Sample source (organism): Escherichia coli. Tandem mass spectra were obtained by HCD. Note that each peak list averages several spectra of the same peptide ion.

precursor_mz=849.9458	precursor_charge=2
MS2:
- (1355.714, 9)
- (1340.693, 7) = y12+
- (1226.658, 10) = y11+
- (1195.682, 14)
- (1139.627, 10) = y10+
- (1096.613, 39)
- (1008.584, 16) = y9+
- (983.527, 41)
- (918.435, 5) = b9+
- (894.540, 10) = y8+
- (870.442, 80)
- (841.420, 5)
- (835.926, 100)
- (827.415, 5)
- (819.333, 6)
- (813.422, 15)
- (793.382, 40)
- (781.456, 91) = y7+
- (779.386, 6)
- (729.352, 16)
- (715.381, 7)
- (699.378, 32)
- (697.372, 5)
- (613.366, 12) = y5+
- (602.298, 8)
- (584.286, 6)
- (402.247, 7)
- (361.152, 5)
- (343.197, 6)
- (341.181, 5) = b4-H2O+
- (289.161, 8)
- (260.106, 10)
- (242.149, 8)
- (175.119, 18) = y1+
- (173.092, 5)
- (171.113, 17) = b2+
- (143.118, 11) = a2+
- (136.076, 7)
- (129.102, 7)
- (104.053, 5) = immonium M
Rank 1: VATSNSMNIPAPLLDR (prob. 99%)
Modified residues: none; Calculated mass: 1697.8771 Da; Bonds covered: 9 of 15; From protein: Lon protease (lon, P0A9M0); Protein's organism: Escherichia coli